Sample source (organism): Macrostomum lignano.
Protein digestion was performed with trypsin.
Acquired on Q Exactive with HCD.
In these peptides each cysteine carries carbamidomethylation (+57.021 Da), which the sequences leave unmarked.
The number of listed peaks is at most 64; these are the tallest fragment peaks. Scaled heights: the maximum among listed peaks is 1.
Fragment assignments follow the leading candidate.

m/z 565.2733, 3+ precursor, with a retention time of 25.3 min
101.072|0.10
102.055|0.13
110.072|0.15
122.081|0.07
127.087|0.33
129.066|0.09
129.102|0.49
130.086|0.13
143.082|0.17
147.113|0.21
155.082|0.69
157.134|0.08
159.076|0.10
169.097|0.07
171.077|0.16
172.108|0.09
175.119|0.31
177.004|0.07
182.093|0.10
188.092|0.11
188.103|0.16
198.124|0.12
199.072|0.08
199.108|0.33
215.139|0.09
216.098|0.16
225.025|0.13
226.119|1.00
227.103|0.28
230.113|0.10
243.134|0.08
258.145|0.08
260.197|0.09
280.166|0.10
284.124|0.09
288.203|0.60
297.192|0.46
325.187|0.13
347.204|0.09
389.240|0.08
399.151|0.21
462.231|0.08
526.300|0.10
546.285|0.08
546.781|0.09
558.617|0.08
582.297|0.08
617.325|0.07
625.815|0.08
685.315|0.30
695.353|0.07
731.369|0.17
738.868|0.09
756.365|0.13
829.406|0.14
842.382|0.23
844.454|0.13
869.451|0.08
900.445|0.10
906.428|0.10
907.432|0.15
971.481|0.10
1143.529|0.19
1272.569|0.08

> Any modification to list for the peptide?
No modification to report.

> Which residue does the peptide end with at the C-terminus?
Lysine, i.e. K.

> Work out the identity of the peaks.
102.055 immonium E
110.072 immonium H
127.087 a2
129.102 y1-H2O
130.086 y1-NH3
147.113 y1
155.082 b2
198.124 a3
226.119 b3
230.113 internal AAS
258.145 y2-H2O
284.124 internal PEG
297.192 a4
325.187 b4
389.240 y3
399.151 internal PEGD
526.300 y4
685.315 y13²⁺
829.406 y7
900.445 y8
971.481 y9
1143.529 y11
1272.569 y12

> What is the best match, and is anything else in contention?
GPAVPEGDAASSEHLEK [99%]

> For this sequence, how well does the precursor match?
Error in ppm: +1.5 (calculated m/z 565.2724).

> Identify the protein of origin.
B30.2/SPRY domain-containing protein (A0A1I8IMI9), residues 895 to 911 (other genes whose proteins hold it: 5).

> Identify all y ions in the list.
y1, y3, y4, y7, y8, y9, y11, y12 and y13.